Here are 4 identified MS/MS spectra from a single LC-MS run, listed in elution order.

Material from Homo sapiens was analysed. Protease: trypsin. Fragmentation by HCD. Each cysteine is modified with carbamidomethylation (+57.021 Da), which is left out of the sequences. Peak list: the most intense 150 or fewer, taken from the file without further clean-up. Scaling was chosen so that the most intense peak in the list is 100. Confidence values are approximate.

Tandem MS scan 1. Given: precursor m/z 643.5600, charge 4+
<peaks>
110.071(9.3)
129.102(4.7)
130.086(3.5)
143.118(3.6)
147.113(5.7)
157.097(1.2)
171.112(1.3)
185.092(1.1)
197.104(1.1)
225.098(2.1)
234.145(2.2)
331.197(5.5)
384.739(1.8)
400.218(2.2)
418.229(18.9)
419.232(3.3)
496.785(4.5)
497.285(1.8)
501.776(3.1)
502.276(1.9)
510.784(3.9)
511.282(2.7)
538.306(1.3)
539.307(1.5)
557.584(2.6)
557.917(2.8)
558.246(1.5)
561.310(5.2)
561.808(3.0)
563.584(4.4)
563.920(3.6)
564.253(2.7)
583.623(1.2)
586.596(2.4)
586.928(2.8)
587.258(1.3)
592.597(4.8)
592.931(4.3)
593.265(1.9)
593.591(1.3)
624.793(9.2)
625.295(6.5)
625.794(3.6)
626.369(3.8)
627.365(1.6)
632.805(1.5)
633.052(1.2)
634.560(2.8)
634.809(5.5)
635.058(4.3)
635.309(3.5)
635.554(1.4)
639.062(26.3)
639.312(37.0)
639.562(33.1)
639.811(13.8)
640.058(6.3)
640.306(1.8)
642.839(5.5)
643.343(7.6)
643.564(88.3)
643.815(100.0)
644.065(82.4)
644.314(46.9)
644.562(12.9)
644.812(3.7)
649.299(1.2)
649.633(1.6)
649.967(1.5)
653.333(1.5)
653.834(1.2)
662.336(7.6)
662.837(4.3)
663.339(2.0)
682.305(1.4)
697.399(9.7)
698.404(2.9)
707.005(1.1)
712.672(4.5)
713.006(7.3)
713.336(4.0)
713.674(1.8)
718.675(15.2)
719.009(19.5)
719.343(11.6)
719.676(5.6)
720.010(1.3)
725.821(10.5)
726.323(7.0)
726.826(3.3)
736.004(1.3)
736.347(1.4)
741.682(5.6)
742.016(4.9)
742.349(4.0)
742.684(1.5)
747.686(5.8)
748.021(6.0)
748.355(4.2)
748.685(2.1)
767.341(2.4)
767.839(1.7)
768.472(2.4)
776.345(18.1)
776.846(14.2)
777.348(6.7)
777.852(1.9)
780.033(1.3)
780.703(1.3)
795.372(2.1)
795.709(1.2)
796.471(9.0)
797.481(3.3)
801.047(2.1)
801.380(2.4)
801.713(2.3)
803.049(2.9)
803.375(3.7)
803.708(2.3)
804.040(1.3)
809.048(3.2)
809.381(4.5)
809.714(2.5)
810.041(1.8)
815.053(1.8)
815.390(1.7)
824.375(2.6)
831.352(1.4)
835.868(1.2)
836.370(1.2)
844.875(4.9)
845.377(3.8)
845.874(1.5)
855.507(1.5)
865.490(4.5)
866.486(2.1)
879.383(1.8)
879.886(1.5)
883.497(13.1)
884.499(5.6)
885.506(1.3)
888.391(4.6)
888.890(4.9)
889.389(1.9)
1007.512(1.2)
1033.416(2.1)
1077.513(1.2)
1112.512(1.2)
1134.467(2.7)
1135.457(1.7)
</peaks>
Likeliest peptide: AVGRLEAVSHTSDMHRGYADSPSK
Assignment confidence: 90%
Error: -7.3 ppm
Explained intensity: 85%
Bond coverage: 14 of 23
Identified fragments: 643.815 is precursor(4+) 13C; 643.564 is precursor(4+); 644.065 is precursor(4+) 13C2; 644.314 is precursor(4+) 13C3; 639.312 is precursor-NH3(4+); 639.562 is precursor-NH3(4+) 13C; 639.062 is precursor-H2O(4+); 719.009 is b20(3+) 13C; 418.229 is y4; 776.345 is y14(2+); 718.675 is b20(3+); 776.846 is y14(2+) 13C; 639.811 is precursor-NH3(4+) 13C2; 883.497 is b9; 719.343 is b20(3+) 13C2; 725.821 is y13(2+); 697.399 is b7; 110.071 is imm(H); 624.793 is y11(2+); 796.471 is b8; 662.336 is b13(2+); 726.323 is y13(2+) 13C; 777.348 is y14(2+) 13C2; 625.295 is y11(2+) 13C; 640.058 is precursor-NH3(4+) 13C3; 748.021 is b21(3+) 13C; 747.686 is b21(3+); 147.113 is y1; 719.676 is b20(3+) 13C3; 884.499 is b9 13C; 331.197 is y3; 561.310 is b11(2+); 844.875 is y15(2+); 888.890 is y16(2+) 13C; 592.597 is y16(3+); 129.102 is y1-H2O; 888.391 is y16(2+); 865.490 is b9-H2O; 809.381 is b23(3+) 13C; 563.584 is y15(3+); 662.837 is b13(2+) 13C; 592.931 is y16(3+) 13C; 748.355 is b21(3+) 13C2; 510.784 is b10(2+); 845.377 is y15(2+) 13C; 563.920 is y15(3+) 13C; 625.794 is y11(2+) 13C2; 143.118 is a2; 130.086 is y1-NH3; 726.826 is y13(2+) 13C2; 419.232 is y4 13C; 797.481 is b8 13C; 809.048 is b23(3+); 501.776 is b10-H2O(2+); 561.808 is b11(2+) 13C; 698.404 is b7 13C; 564.253 is y15(3+) 13C2; 511.282 is b10(2+) 13C; 824.375 is y8; 809.714 is b23(3+) 13C2; 768.472 is a8; 767.341 is y14-H2O(2+); 801.380 is y22(3+) 13C; 801.713 is y22(3+) 13C2; 400.218 is y4-H2O; 234.145 is y2; 801.047 is y22(3+); 866.486 is b9-H2O 13C; 748.685 is b21(3+) 13C3; 225.098 is int SH; 663.339 is b13(2+) 13C2; 777.852 is y14(2+) 13C3; 593.265 is y16(3+) 13C2; 502.276 is b10-H2O(2+) 13C; 889.389 is y16(2+) 13C2; 879.383 is y16-H2O(2+); 810.041 is b23(3+) 13C3; 767.839 is y14-H2O(2+) 13C; 649.633 is y18(3+) 13C; 653.333 is b13-H2O(2+); 879.886 is y16-H2O(2+) 13C; 649.967 is y18(3+) 13C2; 845.874 is y15(2+) 13C2; 855.507 is a9; 682.305 is y12(2+); 885.506 is b9 13C2; 780.033 is b22(3+); 171.112 is b2; 1112.512 is b21-NH3(2+); 653.834 is b13-H2O(2+) 13C; 836.370 is y15-H2O(2+) 13C; 157.097 is y3-H2O(2+); 835.868 is y15-H2O(2+); 1077.513 is b20(2+); 649.299 is y18(3+); 185.092 is int SP; 197.104 is int SH-CO

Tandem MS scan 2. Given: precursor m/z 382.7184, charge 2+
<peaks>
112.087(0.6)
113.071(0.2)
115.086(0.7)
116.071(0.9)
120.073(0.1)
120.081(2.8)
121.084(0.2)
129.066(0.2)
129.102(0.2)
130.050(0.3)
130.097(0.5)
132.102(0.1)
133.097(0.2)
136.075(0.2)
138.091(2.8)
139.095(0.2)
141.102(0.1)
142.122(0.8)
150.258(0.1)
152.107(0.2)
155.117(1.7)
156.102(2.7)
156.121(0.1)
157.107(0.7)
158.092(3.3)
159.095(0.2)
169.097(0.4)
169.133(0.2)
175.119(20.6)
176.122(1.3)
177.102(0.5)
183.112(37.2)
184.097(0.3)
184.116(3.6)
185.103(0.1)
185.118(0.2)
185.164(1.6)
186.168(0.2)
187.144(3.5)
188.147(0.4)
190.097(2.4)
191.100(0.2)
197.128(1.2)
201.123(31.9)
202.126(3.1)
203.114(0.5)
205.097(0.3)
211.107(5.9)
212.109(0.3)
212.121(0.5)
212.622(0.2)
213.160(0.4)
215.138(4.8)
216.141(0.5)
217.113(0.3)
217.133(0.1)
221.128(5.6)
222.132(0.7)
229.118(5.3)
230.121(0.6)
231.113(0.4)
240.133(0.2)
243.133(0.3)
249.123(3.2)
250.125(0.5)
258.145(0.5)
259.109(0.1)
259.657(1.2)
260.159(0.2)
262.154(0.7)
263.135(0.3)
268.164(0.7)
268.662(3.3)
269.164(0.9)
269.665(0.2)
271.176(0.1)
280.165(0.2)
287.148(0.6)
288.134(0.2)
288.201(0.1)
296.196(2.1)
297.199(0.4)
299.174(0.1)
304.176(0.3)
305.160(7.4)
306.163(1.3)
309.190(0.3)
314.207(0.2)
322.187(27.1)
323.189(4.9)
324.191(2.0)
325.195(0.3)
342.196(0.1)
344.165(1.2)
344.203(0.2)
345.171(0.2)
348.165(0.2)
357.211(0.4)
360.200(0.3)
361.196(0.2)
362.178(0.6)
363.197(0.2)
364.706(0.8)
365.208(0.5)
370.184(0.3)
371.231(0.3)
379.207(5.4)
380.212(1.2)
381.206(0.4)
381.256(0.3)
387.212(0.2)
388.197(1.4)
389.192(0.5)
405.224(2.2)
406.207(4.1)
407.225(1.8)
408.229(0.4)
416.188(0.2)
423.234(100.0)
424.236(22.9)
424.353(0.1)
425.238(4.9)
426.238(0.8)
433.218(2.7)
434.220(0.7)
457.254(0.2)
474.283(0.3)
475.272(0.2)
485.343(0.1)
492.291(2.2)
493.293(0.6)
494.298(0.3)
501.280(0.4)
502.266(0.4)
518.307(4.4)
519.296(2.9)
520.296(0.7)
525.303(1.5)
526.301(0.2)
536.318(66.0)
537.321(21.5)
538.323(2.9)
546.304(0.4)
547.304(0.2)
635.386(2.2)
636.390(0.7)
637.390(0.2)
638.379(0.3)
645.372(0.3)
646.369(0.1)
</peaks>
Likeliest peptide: EVITFR
Assignment confidence: 99%
Error: -0.8 ppm
Explained intensity: 80%
Bond coverage: 5 of 5
Identified fragments: 423.234 is y3; 536.318 is y4; 201.123 is a2; 322.187 is y2; 424.236 is y3 13C; 537.321 is y4 13C; 175.119 is y1; 305.160 is y2-NH3; 211.107 is b2-H2O; 221.128 is int TF-CO; 229.118 is b2; 323.189 is y2 13C; 425.238 is y3 13C2; 215.138 is int IT; 518.307 is y4-H2O; 406.207 is y3-NH3; 187.144 is int IT-CO; 158.092 is y1-NH3; 268.662 is y4(2+); 249.123 is int TF; 202.126 is a2 13C; 519.296 is y4-NH3; 538.323 is y4 13C2; 120.081 is imm(F); 635.386 is y5; 405.224 is y3-H2O; 324.191 is y2 13C2; 185.164 is int VI-CO; 306.163 is y2-NH3 13C; 176.122 is y1 13C; 197.128 is int IT-H2O; 259.657 is y4-H2O(2+); 269.164 is y4(2+) 13C; 426.238 is y3 13C3; 636.390 is y5 13C; 222.132 is int TF-CO 13C; 520.296 is y4-NH3 13C; 157.107 is y1-H2O; 112.087 is imm(R-NH3); 230.121 is b2 13C; 216.141 is int IT 13C; 250.125 is int TF 13C; 213.160 is int VI; 188.147 is int IT-CO 13C; 231.113 is int TF-H2O; 212.109 is b2-H2O 13C; 304.176 is y2-H2O; 325.195 is y2 13C3; 309.190 is y5-H2O(2+); 121.084 is imm(F) 13C; 269.665 is y4(2+) 13C2; 637.390 is y5 13C2; 314.207 is a3; 186.168 is int VI-CO 13C; 159.095 is y1-NH3 13C; 260.159 is y4-H2O(2+) 13C

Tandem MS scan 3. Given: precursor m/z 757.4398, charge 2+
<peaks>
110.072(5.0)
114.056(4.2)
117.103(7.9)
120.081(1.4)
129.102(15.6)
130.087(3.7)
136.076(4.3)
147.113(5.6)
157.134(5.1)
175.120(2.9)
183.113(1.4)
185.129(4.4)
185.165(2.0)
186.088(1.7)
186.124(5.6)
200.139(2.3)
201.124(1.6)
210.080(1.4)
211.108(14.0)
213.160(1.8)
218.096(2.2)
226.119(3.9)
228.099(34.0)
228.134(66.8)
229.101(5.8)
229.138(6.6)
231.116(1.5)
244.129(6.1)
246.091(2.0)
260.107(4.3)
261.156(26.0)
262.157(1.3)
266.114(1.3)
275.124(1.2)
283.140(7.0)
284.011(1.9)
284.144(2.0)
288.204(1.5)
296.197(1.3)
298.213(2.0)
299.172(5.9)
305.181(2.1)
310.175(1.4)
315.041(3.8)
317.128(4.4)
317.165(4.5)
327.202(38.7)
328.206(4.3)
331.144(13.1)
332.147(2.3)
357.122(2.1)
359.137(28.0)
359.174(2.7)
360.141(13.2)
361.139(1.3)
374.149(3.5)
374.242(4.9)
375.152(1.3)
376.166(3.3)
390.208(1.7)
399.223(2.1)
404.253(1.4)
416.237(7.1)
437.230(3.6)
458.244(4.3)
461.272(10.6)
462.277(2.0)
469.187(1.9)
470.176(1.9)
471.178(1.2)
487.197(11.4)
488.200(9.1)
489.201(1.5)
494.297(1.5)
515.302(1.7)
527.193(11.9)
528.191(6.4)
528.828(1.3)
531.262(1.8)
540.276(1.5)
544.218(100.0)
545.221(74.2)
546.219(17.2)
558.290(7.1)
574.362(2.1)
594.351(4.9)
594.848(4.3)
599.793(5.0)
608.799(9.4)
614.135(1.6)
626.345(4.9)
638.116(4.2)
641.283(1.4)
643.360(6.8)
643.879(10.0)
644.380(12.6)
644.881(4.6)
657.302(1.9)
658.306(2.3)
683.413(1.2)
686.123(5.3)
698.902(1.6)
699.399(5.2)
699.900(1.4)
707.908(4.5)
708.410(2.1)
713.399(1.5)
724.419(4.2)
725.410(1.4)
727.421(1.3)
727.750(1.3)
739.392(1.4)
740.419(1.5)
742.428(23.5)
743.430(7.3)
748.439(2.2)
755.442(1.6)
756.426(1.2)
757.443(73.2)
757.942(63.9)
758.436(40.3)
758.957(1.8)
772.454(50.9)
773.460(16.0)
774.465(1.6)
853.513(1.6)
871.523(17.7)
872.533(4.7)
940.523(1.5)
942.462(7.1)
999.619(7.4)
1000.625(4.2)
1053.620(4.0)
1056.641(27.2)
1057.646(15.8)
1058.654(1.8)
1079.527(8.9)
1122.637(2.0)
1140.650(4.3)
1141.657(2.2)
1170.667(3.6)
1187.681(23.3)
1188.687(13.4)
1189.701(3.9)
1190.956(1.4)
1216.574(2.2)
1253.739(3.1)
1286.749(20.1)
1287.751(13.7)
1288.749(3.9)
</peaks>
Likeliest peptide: VQVMGKVPTISINK
Assignment confidence: 99%
Error: -3.1 ppm
Explained intensity: 55%
Bond coverage: 12 of 13
Identified fragments: 757.443 is precursor(2+); 228.134 is b2; 757.942 is precursor(2+) 13C; 772.454 is y7; 327.202 is b3; 1056.641 is y10; 261.156 is y2; 742.428 is b7; 1187.681 is y11; 1286.749 is y12; 871.523 is y8; 773.460 is y7 13C; 1057.646 is y10 13C; 129.102 is y1-H2O; 211.108 is b2-NH3; 1287.751 is y12 13C; 1188.687 is y11 13C; 644.380 is y12(2+) 13C; 461.272 is y4; 643.879 is y12(2+); 999.619 is y9; 743.430 is b7 13C; 643.360 is b6; 229.138 is b2 13C; 244.129 is y2-NH3; 147.113 is y1; 186.124 is int GK; 699.399 is y13-NH3(2+); 594.351 is y11(2+); 374.242 is y3; 872.533 is y8 13C; 644.881 is y12(2+) 13C2; 317.165 is int MGK; 707.908 is y13(2+); 458.244 is b4; 328.206 is b3 13C; 1140.650 is b11; 594.848 is y11(2+) 13C; 1000.625 is y9 13C; 724.419 is b7-H2O; 1053.620 is b10; 1288.749 is y12 13C2; 1189.701 is y11 13C2; 130.087 is y1-NH3; 1253.739 is b12; 359.174 is int QVM; 200.139 is a2; 748.439 is precursor-H2O(2+); 1141.657 is b11 13C; 399.223 is int PTIS; 708.410 is y13(2+) 13C; 574.362 is y5; 462.277 is y4 13C; 1122.637 is b11-H2O; 1058.654 is y10 13C2; 774.465 is y7 13C2; 853.513 is y8-H2O; 201.124 is int IS; 698.902 is y13-H2O(2+); 940.523 is b9; 231.116 is int VM; 310.175 is b3-NH3; 699.900 is y13-NH3(2+) 13C; 183.113 is int IS-H2O; 262.157 is y2 13C; 528.828 is y10(2+)

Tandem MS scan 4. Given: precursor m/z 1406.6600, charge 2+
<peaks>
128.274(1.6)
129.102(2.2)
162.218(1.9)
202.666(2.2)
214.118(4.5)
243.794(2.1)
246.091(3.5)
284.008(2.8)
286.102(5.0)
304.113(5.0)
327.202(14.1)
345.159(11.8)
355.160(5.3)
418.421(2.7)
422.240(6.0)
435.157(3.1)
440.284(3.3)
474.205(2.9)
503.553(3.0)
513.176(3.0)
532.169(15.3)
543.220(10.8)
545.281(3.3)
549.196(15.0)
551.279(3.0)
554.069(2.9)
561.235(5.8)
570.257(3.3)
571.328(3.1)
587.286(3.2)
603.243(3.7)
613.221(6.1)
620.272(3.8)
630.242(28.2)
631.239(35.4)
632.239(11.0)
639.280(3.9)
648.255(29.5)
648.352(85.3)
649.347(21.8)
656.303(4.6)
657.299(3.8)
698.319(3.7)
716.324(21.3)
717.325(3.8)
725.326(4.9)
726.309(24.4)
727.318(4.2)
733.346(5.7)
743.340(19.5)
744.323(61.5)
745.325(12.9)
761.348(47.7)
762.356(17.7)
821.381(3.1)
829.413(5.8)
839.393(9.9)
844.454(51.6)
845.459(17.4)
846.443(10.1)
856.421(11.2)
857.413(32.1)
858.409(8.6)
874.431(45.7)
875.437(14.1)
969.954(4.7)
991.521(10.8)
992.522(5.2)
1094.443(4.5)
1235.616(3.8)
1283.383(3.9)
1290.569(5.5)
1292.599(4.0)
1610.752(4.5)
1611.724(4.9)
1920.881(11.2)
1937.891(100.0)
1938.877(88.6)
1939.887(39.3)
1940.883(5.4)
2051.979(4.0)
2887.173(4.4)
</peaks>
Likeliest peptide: SSEMNVLIPTEGGDFNEFPVPEQFK at M+1
Assignment confidence: 90%
Explained intensity: 57%
Bond coverage: 11 of 24
Identified fragments: 1937.891 is y17; 744.323 is b7-NH3; 844.454 is y7; 761.348 is b7; 874.431 is b8; 631.239 is b6-NH3; 857.413 is b8-NH3; 648.255 is b6; 743.340 is b7-H2O; 762.356 is b7 13C; 845.459 is y7 13C; 532.169 is b5-NH3; 549.196 is b5; 327.202 is int NVL; 875.437 is b8 13C; 745.325 is b7-NH3 13C; 345.159 is int MNV; 856.421 is b8-H2O; 1920.881 is y17-NH3; 632.239 is b6-NH3 13C; 991.521 is y8; 858.409 is b8-NH3 13C; 422.240 is y3; 355.160 is int PEQ; 992.522 is y8 13C; 304.113 is b3; 286.102 is b3-H2O; 1610.752 is y14; 214.118 is int NV; 620.272 is a6; 246.091 is int MN; 440.284 is int NVLI; 435.157 is b4; 551.279 is y4; 129.102 is y1-H2O